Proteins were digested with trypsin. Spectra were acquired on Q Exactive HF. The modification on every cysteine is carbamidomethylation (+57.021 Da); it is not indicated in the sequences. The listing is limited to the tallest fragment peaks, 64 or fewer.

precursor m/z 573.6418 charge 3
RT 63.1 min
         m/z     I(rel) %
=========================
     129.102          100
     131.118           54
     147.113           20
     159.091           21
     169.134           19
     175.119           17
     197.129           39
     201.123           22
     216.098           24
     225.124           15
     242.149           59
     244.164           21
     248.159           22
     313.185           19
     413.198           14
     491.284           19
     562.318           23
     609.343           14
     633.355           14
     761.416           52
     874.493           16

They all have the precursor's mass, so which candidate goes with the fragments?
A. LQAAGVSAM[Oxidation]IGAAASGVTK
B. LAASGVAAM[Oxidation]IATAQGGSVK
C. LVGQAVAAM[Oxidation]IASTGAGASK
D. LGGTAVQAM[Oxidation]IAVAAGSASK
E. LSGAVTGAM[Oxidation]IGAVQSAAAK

Final answer: A, LQAAGVSAM[Oxidation]IGAAASGVTK. Number of matched b and y ions: 9 for A, 1 for B, 1 for C, 4 for D and 2 for E.

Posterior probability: 99%
Labelled peaks:
  129.102 y1-H2O
  147.113 y1
  201.123 int(VT)
  216.098 int(ASG)
  225.124 b2-NH3
  242.149 b2
  248.159 y2
  313.185 b3
  491.284 y5
  562.318 y6
  609.343 b7-H2O
  633.355 y7
  761.416 y9
  874.493 y10